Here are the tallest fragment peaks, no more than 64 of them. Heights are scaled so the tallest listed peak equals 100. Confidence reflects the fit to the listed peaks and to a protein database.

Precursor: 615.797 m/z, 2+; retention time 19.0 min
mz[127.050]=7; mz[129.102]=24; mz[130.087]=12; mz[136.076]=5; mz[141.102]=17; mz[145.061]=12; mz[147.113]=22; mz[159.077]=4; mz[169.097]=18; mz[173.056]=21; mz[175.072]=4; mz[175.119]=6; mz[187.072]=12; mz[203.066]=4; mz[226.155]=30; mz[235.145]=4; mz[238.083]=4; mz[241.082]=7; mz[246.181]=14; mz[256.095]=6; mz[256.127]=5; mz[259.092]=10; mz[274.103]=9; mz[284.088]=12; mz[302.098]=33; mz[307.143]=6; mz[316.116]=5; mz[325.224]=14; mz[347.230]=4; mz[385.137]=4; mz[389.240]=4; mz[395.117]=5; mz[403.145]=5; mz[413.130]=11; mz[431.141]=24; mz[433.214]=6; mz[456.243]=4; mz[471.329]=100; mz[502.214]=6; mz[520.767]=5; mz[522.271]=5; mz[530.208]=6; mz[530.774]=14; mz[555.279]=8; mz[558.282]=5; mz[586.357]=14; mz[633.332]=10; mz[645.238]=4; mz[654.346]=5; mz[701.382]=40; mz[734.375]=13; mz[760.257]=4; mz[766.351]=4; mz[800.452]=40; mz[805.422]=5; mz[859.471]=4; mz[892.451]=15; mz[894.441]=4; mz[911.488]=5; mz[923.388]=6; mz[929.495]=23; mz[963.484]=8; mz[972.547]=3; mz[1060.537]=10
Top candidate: N[Deamidated]GEEVDDPKVK (99%)
Elemental formula: C51H83N13O22
Calculated mass: 1229.5776 Da
Protein match: 12 kDa hemolymph protein c (Q7YWD6)
Residues whose order the peaks leave open: P8-K9
Ions assigned: y1 at 147.113, y2 at 246.181, y4 at 471.329, y5 at 586.357, y6 at 701.382, y7 at 800.452, y8 at 929.495, y10++ at 558.282, b2 at 173.056, b3 at 302.098, b4 at 431.141, b5 at 530.208, b6 at 645.238, b7 at 760.257, y1-H2O at 129.102, y1-NH3 at 130.087, y8-H2O at 911.488, y8-H2O++ at 456.243, y9-H2O++ at 520.767, b3-H2O at 284.088, b4-H2O at 413.130, a2 at 145.061, a3 at 274.103, a4 at 403.145, a5 at 502.214, internal GE-CO at 159.077, internal GE at 187.072, internal PK at 226.155, internal EE-H2O at 241.082, internal EE at 259.092, internal GEE at 316.116, internal PKV at 325.224

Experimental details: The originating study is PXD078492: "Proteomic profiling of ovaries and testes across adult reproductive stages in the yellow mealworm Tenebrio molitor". The biological material was derived from Tenebrio molitor. Experimental condition: material: ovary; time: 1 days post-eclosion. Enzyme used for proteolysis: trypsin. Setup: Q Exactive HF, HCD.